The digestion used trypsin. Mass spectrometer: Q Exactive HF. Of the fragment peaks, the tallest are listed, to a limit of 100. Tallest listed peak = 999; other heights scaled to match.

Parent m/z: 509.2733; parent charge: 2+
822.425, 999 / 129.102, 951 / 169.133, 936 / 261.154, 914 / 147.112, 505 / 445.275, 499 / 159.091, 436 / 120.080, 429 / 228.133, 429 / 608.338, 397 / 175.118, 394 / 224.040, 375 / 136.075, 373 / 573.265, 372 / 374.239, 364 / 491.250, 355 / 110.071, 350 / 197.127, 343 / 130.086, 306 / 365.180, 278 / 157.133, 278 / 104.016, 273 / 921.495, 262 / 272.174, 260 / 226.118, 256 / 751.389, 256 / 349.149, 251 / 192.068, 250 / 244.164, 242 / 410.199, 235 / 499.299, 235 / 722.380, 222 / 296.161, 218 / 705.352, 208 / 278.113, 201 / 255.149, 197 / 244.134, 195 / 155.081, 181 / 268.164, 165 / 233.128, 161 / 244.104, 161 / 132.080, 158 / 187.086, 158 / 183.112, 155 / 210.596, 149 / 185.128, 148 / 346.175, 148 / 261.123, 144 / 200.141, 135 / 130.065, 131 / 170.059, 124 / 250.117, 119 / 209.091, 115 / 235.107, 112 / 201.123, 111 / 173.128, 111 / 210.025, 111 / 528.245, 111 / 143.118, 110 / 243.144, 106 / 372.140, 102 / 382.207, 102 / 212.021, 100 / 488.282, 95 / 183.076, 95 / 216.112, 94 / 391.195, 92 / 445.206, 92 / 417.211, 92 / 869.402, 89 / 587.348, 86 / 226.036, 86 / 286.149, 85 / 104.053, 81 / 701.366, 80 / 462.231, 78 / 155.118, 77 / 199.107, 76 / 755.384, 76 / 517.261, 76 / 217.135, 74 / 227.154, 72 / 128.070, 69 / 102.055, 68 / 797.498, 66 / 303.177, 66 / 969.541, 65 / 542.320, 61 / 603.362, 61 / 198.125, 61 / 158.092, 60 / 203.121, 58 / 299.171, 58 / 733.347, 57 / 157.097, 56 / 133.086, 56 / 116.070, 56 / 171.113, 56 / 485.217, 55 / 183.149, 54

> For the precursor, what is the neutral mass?
1016.532 Da, found by subtracting 1.00728 from the m/z and multiplying the difference by 2.

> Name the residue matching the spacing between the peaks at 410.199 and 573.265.
Gap: 163.066 | Match: tyrosine (Y) | Residue mass: 163.063

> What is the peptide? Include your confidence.
[-17.0265]-QALNYAINK (very high)

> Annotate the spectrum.
y1-H2O	129.102
y1-NH3	130.086
imm. Y	136.075
y1	147.112
a2	155.081
b2	183.076
y2-H2O	243.144
y2	261.154
a3	268.164
b3	296.161
int(ALN)	299.171
int(NYA)	349.149
y3	374.239
a4	382.207
int(LNY)	391.195
b4	410.199
y4	445.275
int(ALNY)	462.231
b5	573.265
y5	608.338
y6-NH3	705.352
y6	722.380

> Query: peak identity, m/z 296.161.
m/z: 296.161 | Ion: b3 | Description: the first 3 residues (QAL), charge 1+

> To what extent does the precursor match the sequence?
Using the theoretical m/z of 509.2718, one obtains an error of +2.9 ppm.